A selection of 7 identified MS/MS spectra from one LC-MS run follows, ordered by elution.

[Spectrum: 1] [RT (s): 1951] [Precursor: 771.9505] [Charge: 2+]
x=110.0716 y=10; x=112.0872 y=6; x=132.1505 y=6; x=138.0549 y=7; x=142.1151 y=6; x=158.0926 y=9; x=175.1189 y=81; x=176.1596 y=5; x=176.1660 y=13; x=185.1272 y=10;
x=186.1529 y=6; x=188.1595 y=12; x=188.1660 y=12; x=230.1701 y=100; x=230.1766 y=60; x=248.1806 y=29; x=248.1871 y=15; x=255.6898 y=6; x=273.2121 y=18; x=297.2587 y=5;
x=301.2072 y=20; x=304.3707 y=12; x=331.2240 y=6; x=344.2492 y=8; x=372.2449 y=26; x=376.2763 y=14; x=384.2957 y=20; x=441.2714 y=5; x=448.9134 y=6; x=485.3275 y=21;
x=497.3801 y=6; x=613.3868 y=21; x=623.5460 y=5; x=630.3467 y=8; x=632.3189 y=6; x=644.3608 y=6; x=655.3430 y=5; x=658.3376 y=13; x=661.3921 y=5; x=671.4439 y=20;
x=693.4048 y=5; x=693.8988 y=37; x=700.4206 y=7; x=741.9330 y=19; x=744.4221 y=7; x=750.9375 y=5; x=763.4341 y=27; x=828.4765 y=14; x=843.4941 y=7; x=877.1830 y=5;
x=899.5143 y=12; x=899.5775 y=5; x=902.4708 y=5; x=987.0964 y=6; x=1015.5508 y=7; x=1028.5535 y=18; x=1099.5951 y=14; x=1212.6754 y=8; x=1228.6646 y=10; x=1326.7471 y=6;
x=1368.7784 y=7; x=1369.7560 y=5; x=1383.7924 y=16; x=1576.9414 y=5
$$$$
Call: (+229.16)-AALQSQAEALRR, 0.99
Monoisotopic mass: 1541.8841 Da
Cleavages seen: 11 of 11
Order not shown by the fragments: none
Peak annotations: 175.1189 (y1); 331.2240 (y2); 301.2072 (b1); 372.2449 (b2); 485.3275 (b3); 613.3868 (b4); 700.4206 (b5); 828.4765 (b6); 899.5143 (b7); 1028.5535 (b8); 1099.5951 (b9); 1212.6754 (b10); 1368.7784 (b11); 158.0926 (y1-NH3); 273.2121 (a1); 344.2492 (a2); 763.4341 (parent-NH3++); 112.0872 (R-NH3 immonium); 230.1701 (tag ion)

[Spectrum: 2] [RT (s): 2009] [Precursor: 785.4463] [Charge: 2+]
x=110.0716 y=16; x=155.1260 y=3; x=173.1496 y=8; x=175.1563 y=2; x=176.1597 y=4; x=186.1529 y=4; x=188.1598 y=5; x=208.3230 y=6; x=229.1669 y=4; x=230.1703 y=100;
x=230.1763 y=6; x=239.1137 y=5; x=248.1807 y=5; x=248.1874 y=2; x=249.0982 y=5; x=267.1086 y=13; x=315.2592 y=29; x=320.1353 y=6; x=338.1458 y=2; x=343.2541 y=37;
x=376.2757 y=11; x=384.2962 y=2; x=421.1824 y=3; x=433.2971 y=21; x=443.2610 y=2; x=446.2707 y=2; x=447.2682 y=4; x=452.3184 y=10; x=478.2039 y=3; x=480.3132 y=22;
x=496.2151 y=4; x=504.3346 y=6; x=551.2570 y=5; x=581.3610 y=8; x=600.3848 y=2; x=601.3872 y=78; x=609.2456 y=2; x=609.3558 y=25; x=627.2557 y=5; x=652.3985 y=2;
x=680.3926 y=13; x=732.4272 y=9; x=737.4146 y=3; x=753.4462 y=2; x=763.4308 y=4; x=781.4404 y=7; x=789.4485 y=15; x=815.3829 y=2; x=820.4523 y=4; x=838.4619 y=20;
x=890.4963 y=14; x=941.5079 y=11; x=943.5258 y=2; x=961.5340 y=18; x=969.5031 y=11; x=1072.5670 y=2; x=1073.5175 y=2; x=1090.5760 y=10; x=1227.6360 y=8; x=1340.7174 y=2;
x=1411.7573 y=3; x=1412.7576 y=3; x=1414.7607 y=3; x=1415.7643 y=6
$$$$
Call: (+229.16)-IHEATGMPAGK(+229.16), 0.99
Monoisotopic mass: 1568.8750 Da
Cleavages seen: 10 of 10
Order not shown by the fragments: none
Peak annotations: 376.2757 (y1); 433.2971 (y2); 504.3346 (y3); 601.3872 (y4); 732.4272 (y5); 789.4485 (y6); 890.4963 (y7); 961.5340 (y8); 1090.5760 (y9); 1227.6360 (y10); 343.2541 (b1); 480.3132 (b2); 609.3558 (b3); 680.3926 (b4); 781.4404 (b5); 838.4619 (b6); 969.5031 (b7); 943.5258 (y8-H2O); 1072.5670 (y9-H2O); 763.4308 (b5-H2O); 820.4523 (b6-H2O); 315.2592 (a1); 452.3184 (a2); 581.3610 (a3); 652.3985 (a4); 753.4462 (a5); 941.5079 (a7); 239.1137 (internal-HE-CO); 249.0982 (internal-HE-H2O); 267.1086 (internal-HE); 320.1353 (internal-HEA-H2O); 338.1458 (internal-HEA); 110.0716 (H immonium); 230.1703 (tag ion)

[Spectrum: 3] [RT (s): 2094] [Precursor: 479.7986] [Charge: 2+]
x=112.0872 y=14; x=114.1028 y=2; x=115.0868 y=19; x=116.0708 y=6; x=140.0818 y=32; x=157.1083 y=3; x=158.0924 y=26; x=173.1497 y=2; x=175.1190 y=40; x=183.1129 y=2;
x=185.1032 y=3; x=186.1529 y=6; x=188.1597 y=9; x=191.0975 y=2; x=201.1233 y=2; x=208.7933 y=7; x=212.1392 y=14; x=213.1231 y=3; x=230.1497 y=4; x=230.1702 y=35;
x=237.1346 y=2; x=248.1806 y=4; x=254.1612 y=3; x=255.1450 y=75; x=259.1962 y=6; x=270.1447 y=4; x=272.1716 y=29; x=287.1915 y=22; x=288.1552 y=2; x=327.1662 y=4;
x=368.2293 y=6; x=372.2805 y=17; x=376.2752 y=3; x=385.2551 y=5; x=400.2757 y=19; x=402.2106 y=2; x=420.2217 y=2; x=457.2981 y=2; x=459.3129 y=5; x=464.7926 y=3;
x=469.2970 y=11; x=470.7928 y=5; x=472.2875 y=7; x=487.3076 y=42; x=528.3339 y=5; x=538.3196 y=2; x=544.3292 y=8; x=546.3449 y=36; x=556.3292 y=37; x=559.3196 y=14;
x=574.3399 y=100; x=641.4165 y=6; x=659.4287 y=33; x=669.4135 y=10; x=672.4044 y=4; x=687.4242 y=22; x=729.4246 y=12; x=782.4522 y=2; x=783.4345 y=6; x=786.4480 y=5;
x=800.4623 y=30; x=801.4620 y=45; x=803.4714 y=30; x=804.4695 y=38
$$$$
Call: (+229.16)-GISSLPR, 0.99
Monoisotopic mass: 957.5810 Da
Cleavages seen: 6 of 6
Order not shown by the fragments: none
Peak annotations: 175.1190 (y1); 272.1716 (y2); 385.2551 (y3); 472.2875 (y4); 559.3196 (y5); 672.4044 (y6); 287.1915 (b1); 400.2757 (b2); 487.3076 (b3); 574.3399 (b4); 687.4242 (b5); 157.1083 (y1-H2O); 158.0924 (y1-NH3); 254.1612 (y2-H2O); 255.1450 (y2-NH3); 368.2293 (y3-NH3); 469.2970 (b3-H2O); 556.3292 (b4-H2O); 669.4135 (b5-H2O); 259.1962 (a1); 372.2805 (a2); 459.3129 (a3); 546.3449 (a4); 659.4287 (a5); 470.7928 (parent-H2O++); 183.1129 (internal-IS-H2O); 201.1233 (internal-IS); 270.1447 (internal-ISS-H2O); 288.1552 (internal-ISS); 112.0872 (R-NH3 immonium); 230.1702 (tag ion)

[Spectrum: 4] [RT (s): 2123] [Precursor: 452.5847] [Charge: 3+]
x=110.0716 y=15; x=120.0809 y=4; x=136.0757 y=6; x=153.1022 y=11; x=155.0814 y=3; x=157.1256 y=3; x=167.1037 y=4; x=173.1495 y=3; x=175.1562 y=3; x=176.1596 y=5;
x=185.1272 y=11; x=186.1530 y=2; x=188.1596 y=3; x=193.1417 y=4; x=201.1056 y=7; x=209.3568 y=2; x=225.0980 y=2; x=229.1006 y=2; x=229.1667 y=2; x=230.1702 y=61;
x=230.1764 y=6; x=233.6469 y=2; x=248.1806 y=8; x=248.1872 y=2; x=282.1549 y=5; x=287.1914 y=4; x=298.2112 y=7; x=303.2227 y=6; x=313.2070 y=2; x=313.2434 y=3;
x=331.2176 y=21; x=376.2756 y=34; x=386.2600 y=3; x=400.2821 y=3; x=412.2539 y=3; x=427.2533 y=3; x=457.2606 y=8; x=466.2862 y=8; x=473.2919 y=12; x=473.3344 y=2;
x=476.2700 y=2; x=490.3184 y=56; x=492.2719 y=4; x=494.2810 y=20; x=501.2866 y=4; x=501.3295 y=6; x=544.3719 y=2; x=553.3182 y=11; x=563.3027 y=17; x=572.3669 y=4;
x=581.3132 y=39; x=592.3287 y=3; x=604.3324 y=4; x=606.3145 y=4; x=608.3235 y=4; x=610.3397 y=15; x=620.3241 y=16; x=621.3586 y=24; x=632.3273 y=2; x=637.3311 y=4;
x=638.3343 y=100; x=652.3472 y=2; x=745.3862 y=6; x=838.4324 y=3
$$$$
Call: (+229.16)-TYSGPMNK(+229.16), 0.99
Monoisotopic mass: 1354.7321 Da
Cleavages seen: 7 of 7
Order not shown by the fragments: none
Peak annotations: 376.2756 (y1); 490.3184 (y2); 621.3586 (y3); 331.2176 (b1); 494.2810 (b2); 581.3132 (b3); 638.3343 (b4); 473.2919 (y2-NH3); 604.3324 (y3-NH3); 476.2700 (b2-H2O); 563.3027 (b3-H2O); 620.3241 (b4-H2O); 303.2227 (a1); 466.2862 (a2); 553.3182 (a3); 610.3397 (a4); 155.0814 (internal-GP); 201.1056 (internal-PM-CO); 229.1006 (internal-PM); 136.0757 (Y immonium); 230.1702 (tag ion)

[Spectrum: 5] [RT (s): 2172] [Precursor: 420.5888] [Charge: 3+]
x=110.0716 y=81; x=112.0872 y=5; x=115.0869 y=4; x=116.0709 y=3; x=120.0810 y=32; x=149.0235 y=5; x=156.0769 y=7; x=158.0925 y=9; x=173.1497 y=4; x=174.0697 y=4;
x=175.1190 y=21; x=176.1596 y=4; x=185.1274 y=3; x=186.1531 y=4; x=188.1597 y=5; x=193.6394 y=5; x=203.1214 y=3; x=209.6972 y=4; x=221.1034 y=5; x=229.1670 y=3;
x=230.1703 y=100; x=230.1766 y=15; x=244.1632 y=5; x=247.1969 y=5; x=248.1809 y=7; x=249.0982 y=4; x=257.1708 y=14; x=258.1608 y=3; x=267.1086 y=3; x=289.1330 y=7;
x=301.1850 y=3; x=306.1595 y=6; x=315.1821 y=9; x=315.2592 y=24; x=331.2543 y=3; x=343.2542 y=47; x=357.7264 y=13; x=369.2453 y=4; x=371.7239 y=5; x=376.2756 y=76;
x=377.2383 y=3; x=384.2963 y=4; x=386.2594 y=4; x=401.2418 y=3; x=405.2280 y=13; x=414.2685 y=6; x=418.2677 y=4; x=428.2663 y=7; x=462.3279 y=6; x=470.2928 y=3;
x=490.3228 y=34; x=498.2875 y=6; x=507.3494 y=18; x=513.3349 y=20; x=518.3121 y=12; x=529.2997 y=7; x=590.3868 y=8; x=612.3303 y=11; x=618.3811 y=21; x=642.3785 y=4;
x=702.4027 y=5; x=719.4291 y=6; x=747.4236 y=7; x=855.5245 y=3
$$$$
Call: (+229.16)-RENILVMR, 0.99
Monoisotopic mass: 1258.7383 Da
Cleavages seen: 7 of 7
Order not shown by the fragments: none
Peak annotations: 175.1190 (y1); 306.1595 (y2); 405.2280 (y3); 518.3121 (y4); 193.6394 (b1++); 258.1608 (b2++); 315.1821 (b3++); 371.7239 (b4++); 855.5245 (b5); 428.2663 (b5++); 158.0925 (y1-NH3); 289.1330 (y2-NH3); 498.2875 (b2-NH3); 612.3303 (b3-NH3); 112.0872 (R-NH3 immonium); 230.1703 (tag ion)

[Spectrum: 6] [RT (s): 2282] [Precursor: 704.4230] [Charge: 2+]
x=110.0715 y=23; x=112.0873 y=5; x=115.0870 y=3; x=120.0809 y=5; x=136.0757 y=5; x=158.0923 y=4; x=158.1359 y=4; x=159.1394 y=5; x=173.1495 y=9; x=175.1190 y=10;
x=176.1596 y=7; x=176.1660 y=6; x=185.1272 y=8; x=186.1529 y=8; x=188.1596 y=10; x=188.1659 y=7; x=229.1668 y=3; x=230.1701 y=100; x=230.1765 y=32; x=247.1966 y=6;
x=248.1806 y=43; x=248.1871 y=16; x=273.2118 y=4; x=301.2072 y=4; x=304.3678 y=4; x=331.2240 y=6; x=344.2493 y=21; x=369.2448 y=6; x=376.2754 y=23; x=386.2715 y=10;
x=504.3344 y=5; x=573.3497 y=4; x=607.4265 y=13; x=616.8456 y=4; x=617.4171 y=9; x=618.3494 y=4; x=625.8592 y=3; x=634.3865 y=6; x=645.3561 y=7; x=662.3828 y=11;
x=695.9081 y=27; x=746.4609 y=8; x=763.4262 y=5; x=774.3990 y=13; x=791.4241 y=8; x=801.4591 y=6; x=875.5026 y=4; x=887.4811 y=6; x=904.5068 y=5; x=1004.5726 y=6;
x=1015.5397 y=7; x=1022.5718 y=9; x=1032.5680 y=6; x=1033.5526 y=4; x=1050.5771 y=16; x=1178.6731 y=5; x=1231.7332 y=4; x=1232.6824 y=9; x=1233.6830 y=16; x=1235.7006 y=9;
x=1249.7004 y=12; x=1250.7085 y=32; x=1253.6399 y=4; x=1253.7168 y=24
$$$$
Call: (+229.16)-RFEELQK(+229.16), 0.99
Monoisotopic mass: 1406.8287 Da
Cleavages seen: 6 of 6
Order not shown by the fragments: none
Peak annotations: 376.2754 (y1); 504.3344 (y2); 617.4171 (y3); 746.4609 (y4); 875.5026 (y5); 1022.5718 (y6); 386.2715 (b1); 662.3828 (b3); 791.4241 (b4); 904.5068 (b5); 1032.5680 (b6); 645.3561 (b3-NH3); 774.3990 (b4-NH3); 887.4811 (b5-NH3); 1015.5397 (b6-NH3); 634.3865 (a3); 763.4262 (a4); 1004.5726 (a6); 695.9081 (parent-NH3++); 112.0873 (R-NH3 immonium); 120.0809 (F immonium); 230.1701 (tag ion)

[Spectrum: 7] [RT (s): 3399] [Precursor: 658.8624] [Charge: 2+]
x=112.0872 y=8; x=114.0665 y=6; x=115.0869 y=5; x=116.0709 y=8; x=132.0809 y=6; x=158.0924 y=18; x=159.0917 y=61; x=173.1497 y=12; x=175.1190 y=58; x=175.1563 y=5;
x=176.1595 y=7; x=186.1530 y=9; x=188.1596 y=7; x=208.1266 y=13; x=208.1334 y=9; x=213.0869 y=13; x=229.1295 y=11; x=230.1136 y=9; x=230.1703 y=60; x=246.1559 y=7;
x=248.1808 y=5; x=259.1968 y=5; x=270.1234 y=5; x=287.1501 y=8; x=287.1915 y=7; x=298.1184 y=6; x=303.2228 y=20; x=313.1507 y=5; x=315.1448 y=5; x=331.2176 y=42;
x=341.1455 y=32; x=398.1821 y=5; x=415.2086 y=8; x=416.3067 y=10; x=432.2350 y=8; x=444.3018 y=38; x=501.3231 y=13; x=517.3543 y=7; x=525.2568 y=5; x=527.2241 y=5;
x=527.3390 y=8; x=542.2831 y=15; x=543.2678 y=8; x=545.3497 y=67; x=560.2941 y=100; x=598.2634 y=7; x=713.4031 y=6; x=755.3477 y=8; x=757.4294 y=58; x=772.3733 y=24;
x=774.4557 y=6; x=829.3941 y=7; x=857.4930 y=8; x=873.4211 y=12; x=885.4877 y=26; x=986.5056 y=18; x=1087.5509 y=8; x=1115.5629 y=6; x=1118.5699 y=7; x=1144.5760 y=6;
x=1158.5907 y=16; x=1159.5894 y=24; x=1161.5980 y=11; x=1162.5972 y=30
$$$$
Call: (+229.16)-TLTPDQWAR, 0.99
Monoisotopic mass: 1315.7087 Da
Cleavages seen: 7 of 8
Order not shown by the fragments: P4-D5
Peak annotations: 175.1190 (y1); 246.1559 (y2); 432.2350 (y3); 560.2941 (y4); 772.3733 (y6); 873.4211 (y7); 986.5056 (y8); 331.2176 (b1); 444.3018 (b2); 545.3497 (b3); 757.4294 (b5); 885.4877 (b6); 158.0924 (y1-NH3); 229.1295 (y2-NH3); 415.2086 (y3-NH3); 542.2831 (y4-H2O); 543.2678 (y4-NH3); 755.3477 (y6-NH3); 527.3390 (b3-H2O); 303.2228 (a1); 416.3067 (a2); 517.3543 (a3); 857.4930 (a6); 213.0869 (internal-PD); 287.1501 (internal-QW-CO); 315.1448 (internal-QW); 341.1455 (internal-PDQ); 527.2241 (internal-PDQW); 598.2634 (internal-PDQWA); 112.0872 (R-NH3 immonium); 159.0917 (W immonium); 230.1703 (tag ion)

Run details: The biological material was derived from Homo sapiens. Sample conditions: run type: fraction series; material: cells; fraction: 5. Digestion enzyme: trypsin. Acquisition details: instrument Q Exactive HF, fragmentation HCD.